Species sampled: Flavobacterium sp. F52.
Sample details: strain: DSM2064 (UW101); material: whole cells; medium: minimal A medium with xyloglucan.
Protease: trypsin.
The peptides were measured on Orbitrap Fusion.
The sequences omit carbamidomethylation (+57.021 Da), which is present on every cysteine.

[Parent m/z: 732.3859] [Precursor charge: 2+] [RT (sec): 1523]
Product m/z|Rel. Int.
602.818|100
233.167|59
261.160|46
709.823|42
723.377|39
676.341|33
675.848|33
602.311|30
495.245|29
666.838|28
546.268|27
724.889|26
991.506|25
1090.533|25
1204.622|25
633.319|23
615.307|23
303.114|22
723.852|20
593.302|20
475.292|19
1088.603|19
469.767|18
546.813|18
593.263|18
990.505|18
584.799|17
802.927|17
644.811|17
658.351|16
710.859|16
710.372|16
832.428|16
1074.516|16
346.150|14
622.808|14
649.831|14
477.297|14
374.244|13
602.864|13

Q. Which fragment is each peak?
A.
633.319 → y5
495.245 → y8++
1090.533 → y9
675.848 → y11++
261.160 → b2
374.244 → b3
475.292 → b4
1088.603 → b9
602.311 → b10++
615.307 → y5-H2O
666.838 → y11-H2O++
593.302 → b10-H2O++
233.167 → a2
723.377 → precursor-H2O++

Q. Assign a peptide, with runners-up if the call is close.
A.
1. LFITQDIKEDNK - 95%

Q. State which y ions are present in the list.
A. y5, y8, y9 and y11.

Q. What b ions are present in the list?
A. b2, b3, b4, b9 and b10.